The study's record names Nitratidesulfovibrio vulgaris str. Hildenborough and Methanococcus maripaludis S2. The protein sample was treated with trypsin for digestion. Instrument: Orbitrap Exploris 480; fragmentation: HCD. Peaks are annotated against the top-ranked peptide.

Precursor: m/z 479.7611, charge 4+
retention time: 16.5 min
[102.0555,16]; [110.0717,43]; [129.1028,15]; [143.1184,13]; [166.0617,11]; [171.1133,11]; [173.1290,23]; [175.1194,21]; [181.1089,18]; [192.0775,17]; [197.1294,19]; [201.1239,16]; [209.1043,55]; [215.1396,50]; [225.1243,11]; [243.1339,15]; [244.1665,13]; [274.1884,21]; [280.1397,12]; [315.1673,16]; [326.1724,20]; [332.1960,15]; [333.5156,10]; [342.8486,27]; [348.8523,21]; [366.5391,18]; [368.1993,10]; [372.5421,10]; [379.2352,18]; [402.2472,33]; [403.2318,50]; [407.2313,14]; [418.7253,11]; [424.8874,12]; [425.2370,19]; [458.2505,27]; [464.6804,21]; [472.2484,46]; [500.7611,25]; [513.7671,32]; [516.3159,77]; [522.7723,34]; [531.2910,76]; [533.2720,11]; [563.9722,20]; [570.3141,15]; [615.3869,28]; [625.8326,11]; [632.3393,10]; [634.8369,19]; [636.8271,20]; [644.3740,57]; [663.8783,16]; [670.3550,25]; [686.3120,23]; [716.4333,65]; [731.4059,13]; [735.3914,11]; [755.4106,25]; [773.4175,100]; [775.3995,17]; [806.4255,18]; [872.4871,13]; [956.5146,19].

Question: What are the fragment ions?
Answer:
- immonium E, 102.0555
- immonium H, 110.0717
- int. TV-CO, 173.1290
- y1+, 175.1194
- a2+, 181.1089
- int. TV, 201.1239
- b2+, 209.1043
- b3+, 280.1397
- b9+++, 315.1673
- b10+++, 348.8523
- b7++, 368.1993
- y3+, 402.2472
- b12+++, 424.8874
- b9++, 472.2484
- b10-H2O++, 513.7671
- b10++, 522.7723
- y4+, 531.2910
- b12++, 636.8271
- y5+, 644.3740
- b7+, 735.3914
- y6-H2O+, 755.4106
- y6+, 773.4175
- b8+, 806.4255
- y7+, 872.4871
- y8-NH3+, 956.5146

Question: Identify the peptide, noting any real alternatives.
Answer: AHAIDRAAHTVEIENLR [0.99]
Apparently also in the isolation window: ELTVIAGQK, 2+, precursor 479.78. Ions: b2+ 243.1339, y3+ 332.1960, y4+ 403.2318, y5+ 516.3159, y6+ 615.3869, y7+ 716.4333